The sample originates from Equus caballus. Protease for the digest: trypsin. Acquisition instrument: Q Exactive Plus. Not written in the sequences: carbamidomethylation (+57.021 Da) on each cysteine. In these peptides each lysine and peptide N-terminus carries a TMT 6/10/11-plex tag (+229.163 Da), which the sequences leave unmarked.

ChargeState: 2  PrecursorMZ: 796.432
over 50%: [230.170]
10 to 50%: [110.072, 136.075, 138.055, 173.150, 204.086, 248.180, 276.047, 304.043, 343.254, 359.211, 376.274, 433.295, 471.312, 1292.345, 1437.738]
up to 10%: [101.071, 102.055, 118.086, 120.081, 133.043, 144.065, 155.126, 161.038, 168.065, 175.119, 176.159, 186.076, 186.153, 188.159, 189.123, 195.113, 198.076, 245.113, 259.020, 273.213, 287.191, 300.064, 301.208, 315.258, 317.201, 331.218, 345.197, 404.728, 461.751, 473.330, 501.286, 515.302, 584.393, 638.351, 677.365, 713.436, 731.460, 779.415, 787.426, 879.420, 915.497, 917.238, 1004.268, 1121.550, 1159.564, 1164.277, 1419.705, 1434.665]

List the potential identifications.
{"LQLESDEDGK": 0.99}

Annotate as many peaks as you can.
376.274 -> y1, 433.295 -> y2, 677.365 -> y4, 879.420 -> y6, 1121.550 -> y8, 343.254 -> b1, 471.312 -> b2, 584.393 -> b3, 713.436 -> b4, 915.497 -> b6, 1159.564 -> b8, 315.258 -> a1, 787.426 -> parent-H2O++, 101.071 -> imm Q, 102.055 -> imm E, 230.170 -> cleaved tag

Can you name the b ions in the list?
b1, b2, b3, b4, b6 and b8.